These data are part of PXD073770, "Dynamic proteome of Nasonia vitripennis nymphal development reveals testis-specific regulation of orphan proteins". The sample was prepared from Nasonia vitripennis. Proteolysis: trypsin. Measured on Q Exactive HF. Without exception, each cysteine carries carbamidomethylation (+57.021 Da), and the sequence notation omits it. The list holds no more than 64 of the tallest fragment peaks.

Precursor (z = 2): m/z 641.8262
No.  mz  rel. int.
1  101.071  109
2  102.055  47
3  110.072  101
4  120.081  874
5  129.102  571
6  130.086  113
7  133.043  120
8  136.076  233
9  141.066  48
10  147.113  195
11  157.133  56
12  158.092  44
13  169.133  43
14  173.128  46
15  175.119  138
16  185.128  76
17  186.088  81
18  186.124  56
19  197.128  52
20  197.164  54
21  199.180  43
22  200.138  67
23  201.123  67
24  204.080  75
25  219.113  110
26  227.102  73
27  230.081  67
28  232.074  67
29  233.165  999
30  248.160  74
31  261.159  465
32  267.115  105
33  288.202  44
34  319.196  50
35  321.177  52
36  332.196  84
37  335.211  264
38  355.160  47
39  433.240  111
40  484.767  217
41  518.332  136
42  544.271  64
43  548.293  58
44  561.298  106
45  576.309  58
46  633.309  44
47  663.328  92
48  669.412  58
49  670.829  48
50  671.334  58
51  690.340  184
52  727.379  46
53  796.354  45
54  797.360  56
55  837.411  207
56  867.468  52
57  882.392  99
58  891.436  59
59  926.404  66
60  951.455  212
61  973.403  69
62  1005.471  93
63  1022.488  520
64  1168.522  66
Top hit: FLANFEQNATK, confident, 99%
Modifications: none
Molecular formula: C58H87N15O18
Monoisotopic mass: 1281.6354 Da
Precursor mass error: +1.9 ppm
Matched intensity: 62%
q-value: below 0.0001
Source protein: EF-hand domain-containing protein (100116214, A0A7M7T7J1)
Protein positions: 208-218
Taxon: Nasonia vitripennis
Ions assigned: 233.17 = a2+, 120.08 = imm F, 129.10 = y1-H2O+, 1022.49 = y9+, 261.16 = b2+, 951.46 = y8+, 837.41 = y7+, 147.11 = y1+, 690.34 = y6+, 130.09 = y1-NH3+, 433.24 = y4+, 101.07 = imm Q, 561.30 = y5+, 1005.47 = y9-NH3+, 332.20 = b3+, 186.09 = internal-AN, 185.13 = internal-LA, 248.16 = y2+, 544.27 = y5-NH3+, 157.13 = internal-LA-CO, 319.20 = y3+, 102.06 = imm E, 633.31 = p-NH3++, 158.09 = internal-AN-CO